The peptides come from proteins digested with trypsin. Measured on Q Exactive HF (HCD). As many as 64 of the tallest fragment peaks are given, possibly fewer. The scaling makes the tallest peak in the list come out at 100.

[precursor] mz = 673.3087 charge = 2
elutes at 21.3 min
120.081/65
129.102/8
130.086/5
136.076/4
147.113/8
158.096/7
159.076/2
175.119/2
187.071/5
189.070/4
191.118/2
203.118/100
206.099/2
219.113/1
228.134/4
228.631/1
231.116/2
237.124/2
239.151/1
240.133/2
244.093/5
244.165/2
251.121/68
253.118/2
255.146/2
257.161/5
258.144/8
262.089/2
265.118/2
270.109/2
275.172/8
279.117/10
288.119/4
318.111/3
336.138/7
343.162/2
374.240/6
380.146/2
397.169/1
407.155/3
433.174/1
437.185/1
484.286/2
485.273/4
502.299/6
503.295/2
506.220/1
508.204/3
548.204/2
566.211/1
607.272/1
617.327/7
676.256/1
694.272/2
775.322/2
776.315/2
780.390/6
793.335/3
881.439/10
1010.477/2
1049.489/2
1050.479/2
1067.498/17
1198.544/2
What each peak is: 147.113 y(1)+ +K; 275.172 y(2)+ +Q; 374.240 y(3)+ +V; 502.299 y(4)+ +Q; 617.327 y(5)+ +D; 780.390 y(6)+ +Y; 881.439 y(7)+ +T; 1010.477 y(8)+ +E; 1067.498 y(9)+ +G; 1198.544 y(10)+ +M; 279.117 b(2)+ +FM; 336.138 b(3)+ +G; 129.102 y(1)-H2O+; 130.086 y(1)-NH3+; 257.161 y(2)-H2O+; 258.144 y(2)-NH3+; 484.286 y(4)-H2O+; 485.273 y(4)-NH3+; 1049.489 y(9)-H2O+; 1050.479 y(9)-NH3+; 251.121 a(2)+; 159.076 internal GE-CO; 187.071 internal GE; 189.070 internal MG; 228.134 internal QV; 237.124 internal TY-CO; 244.093 internal DQ; 265.118 internal TY; 270.109 internal GET-H2O; 288.119 internal GET; 318.111 internal MGE; 343.162 internal DQV; 380.146 internal TYD; 407.155 internal YDQ; 508.204 internal TYDQ; 120.081 Imm-F; 136.076 Imm-Y
Top candidate: FMGETYDQVQK
P(correct): 99%
Could also be: -
Modified residues: none; Bonds covered: 10 of 10; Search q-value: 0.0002